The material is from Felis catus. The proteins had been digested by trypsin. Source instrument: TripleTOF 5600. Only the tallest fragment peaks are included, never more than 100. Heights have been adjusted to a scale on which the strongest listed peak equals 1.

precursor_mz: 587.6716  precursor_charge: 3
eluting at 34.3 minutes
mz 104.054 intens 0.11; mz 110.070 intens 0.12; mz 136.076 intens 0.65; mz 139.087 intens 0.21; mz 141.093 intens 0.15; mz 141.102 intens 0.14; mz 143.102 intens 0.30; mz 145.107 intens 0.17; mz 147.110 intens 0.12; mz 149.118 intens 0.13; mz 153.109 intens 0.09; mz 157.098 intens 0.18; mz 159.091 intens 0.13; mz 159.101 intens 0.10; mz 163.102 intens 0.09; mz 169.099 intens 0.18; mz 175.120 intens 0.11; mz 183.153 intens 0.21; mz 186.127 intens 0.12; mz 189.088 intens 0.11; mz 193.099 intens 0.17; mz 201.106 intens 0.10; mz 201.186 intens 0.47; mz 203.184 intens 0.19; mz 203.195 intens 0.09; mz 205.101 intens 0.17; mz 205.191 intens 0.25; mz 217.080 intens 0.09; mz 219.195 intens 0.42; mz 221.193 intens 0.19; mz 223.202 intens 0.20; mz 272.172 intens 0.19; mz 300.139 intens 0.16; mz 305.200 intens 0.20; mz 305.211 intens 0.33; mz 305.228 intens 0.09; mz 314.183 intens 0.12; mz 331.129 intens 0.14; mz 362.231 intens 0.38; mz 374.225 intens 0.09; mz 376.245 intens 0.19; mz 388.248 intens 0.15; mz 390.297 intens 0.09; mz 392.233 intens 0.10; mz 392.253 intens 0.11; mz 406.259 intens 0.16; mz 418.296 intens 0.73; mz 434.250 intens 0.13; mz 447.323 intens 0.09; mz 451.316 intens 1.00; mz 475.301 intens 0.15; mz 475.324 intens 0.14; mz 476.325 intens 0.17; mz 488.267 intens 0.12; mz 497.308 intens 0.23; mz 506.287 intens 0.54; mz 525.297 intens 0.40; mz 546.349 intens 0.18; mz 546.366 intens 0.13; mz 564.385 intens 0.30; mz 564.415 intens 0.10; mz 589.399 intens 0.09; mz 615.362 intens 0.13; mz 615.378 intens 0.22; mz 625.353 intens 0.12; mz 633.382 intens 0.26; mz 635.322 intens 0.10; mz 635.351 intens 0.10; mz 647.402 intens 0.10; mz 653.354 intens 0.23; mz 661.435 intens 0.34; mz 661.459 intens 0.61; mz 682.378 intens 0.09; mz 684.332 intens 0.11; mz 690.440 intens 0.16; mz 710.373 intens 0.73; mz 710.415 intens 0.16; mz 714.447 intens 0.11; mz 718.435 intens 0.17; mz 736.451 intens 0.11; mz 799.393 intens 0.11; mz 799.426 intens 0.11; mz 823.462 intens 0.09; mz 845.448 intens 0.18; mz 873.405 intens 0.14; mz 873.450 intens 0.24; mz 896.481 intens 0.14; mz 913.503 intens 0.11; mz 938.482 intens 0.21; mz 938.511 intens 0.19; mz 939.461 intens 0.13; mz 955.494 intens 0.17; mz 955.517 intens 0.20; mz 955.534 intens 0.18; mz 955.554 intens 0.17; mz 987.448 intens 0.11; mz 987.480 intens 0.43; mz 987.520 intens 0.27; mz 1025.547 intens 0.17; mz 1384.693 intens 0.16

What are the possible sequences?
(+304.21)-SNFGYNIPLK(+304.21)
Certainty: very strong, 99%

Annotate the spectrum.
- y1, 451.316
- b4, 710.373
- immonium Y, 136.076
- y3, 661.459
- b2, 506.287
- b6, 987.480
- whole tag, 305.211
- b5, 873.450
- b3, 653.354
- a5, 845.448
- a3, 625.353
- b3-H2O, 635.351
- a4, 682.378

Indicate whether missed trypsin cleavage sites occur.
The peptide contains none.

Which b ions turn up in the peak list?
b2, b3, b4, b5 and b6.